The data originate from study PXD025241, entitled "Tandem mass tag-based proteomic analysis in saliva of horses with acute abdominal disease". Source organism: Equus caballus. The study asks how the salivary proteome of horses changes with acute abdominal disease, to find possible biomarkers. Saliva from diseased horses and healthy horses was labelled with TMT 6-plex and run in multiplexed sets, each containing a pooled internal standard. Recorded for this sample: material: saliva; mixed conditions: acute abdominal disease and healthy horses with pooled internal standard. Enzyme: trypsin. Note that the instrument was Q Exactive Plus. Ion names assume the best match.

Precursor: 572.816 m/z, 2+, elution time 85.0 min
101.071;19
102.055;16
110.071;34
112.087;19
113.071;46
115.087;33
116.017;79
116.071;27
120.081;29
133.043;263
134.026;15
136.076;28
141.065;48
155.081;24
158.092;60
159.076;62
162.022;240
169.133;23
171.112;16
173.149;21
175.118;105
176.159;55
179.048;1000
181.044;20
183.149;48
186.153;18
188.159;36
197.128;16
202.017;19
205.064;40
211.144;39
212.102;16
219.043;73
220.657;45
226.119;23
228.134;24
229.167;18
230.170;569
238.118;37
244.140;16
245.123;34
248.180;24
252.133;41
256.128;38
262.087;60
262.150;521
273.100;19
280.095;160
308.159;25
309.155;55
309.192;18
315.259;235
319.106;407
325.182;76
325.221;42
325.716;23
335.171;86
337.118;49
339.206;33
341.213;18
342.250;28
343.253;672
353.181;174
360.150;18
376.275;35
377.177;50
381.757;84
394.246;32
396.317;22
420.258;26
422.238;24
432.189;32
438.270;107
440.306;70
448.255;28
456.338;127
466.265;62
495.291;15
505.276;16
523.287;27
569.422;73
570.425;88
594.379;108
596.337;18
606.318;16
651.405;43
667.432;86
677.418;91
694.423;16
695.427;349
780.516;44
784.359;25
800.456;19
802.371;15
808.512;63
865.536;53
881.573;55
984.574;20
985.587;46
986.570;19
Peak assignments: 133.043 immonium C(cam) | 141.065 int. GT-H2O | 155.081 int. PG | 159.076 int. GT | 171.112 int. IG | 179.048 y1 | 230.170 intact tag | 238.118 int. PGT-H2O | 252.133 int. PPG | 256.128 int. PGT | 262.087 y2-H2O | 280.095 y2 | 315.259 a1 | 319.106 y3-H2O | 337.118 y3 | 343.253 b1 | 353.181 int. PPGT | 432.189 y4-H2O | 440.306 b2 | 466.265 int. PPGTI | 523.287 int. PPGTIG | 594.379 b4 | 667.432 a5 | 677.418 b5-H2O | 695.427 b5 | 780.516 a6 | 784.359 y8-H2O | 802.371 y8 | 808.512 b6 | 865.536 b7
Leading candidate: [+229.1629]-LPPGTIGTC[+57.0215] (confidence 0.99)
Formula: C47[13C]4H86N11[15N]O15S
Calculated mass: 1143.6161 Da
Matched intensity: 60%
Bonds covered: 7 of 8
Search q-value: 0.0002
From protein: WAP domain-containing protein (LOC102148710, A0A3Q2KWM2)
Protein's organism: Equus caballus
Precursor neutral mass: 1143.617 Da
Cleavage: one end was not made by the enzyme
Residues whose order the peaks leave open: P3-G4